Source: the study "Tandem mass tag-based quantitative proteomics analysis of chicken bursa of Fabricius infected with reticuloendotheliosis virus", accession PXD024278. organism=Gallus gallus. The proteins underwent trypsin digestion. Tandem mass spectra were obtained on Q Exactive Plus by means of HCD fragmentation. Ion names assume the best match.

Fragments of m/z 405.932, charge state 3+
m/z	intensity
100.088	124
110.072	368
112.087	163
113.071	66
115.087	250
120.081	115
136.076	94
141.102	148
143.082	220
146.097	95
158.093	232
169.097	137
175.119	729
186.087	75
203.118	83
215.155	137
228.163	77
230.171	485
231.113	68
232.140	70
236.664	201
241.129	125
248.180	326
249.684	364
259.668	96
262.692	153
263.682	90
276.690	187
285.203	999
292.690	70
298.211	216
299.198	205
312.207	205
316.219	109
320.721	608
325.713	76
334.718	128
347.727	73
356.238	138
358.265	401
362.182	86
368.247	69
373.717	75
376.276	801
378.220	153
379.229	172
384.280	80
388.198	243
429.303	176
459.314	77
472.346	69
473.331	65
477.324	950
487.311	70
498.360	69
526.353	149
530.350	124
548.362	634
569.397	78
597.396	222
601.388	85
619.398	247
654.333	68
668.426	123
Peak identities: b2++ 228.163; tag ion 230.171; b3++ 263.682; b4++ 299.198; b5-H2O++ 325.713; b5++ 334.718; b1+ 358.265; y1+ 376.276; y2-H2O+ 459.314; y2+ 477.324; a3+ 498.360; b3+ 526.353; y3-H2O+ 530.350; y3+ 548.362; a4+ 569.397; b4+ 597.396; y4-H2O+ 601.388; y4+ 619.398; b5+ 668.426
Top hit: [TMT6plex]-KPAAAATK[TMT6plex]
How sure: 0.75
Could also be: K[TMT6plex]PAAAATK[TMT6plex] 0.10
The doubt is over which residue is modified.
Measured neutral mass: 1214.774 Da